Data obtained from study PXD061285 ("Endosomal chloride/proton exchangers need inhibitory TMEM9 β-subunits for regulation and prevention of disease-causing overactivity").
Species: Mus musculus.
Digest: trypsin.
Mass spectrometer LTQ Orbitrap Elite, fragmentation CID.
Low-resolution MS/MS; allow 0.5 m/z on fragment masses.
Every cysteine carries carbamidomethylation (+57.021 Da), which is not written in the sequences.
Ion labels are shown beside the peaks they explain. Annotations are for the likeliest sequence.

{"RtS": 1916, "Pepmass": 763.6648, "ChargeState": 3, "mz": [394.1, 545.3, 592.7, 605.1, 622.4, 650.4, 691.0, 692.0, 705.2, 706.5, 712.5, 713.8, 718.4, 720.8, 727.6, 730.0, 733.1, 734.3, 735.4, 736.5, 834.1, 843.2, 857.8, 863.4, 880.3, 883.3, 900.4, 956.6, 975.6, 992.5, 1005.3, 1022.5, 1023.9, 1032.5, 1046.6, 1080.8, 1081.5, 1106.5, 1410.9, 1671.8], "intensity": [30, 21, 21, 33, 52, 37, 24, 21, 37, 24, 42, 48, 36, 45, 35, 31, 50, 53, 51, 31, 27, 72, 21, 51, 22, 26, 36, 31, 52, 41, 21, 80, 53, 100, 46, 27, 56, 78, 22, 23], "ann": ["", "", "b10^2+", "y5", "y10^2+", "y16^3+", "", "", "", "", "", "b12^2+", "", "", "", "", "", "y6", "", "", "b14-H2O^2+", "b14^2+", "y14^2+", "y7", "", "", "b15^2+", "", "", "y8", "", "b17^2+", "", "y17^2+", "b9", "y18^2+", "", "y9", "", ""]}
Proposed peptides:
1) KPDAYTEQLHNEEEN[Deamidated]EDAR - 98%
Calculated mass: 2287.9829 Da; Intensity explained: 51%; Cleavages seen: 12 of 18; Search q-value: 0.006; From protein: Proton-transporting V-type ATPase complex assembly regulator TMEM9 (Tmem9, Q9CR23); Precursor neutral mass: 2287.973 Da; Residues whose order the peaks leave open: A4-Y5, T6-L9, E16-D17, A18-R19